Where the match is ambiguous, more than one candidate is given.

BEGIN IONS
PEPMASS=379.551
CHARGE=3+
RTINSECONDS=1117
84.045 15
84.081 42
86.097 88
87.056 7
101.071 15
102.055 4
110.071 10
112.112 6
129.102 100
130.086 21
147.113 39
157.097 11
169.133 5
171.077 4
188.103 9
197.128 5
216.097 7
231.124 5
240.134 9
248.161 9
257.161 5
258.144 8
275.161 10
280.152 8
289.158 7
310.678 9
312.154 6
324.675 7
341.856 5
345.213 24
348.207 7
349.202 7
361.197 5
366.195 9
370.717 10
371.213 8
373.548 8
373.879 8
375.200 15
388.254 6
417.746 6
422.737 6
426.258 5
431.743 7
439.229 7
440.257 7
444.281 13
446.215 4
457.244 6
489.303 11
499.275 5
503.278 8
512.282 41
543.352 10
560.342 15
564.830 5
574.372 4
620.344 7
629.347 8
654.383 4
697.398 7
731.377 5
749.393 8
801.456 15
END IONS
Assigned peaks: 147.113 -> y1; 388.254 -> y3; 620.344 -> b6; 310.678 -> b6²⁺; 749.393 -> b7; 375.200 -> b7²⁺; 439.229 -> b8²⁺; 129.102 -> y1-H2O; 130.086 -> y1-NH3; 731.377 -> b7-H2O; 366.195 -> b7-H2O²⁺; 101.071 -> a1; 373.548 -> p-H2O³⁺; 373.879 -> p-NH3³⁺; 84.045 -> Imm-E-H2O; 84.081 -> Imm-K-NH3; 86.097 -> Imm-L/I; 102.055 -> Imm-E; 110.071 -> Imm-H
Candidate: QLGAHLEQLK
Confidence: 0.50
Close rivals: TIKSERFQK (confidence 0.10)

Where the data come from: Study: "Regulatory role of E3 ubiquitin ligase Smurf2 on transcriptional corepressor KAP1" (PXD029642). Sampled organism(s): Homo sapiens. Experimental condition: strain: HEK293T; material: cells; genotype: FLAG-KAP1 overexpression. The digest was prepared with trypsin. Acquisition details: instrument Q Exactive, fragmentation HCD.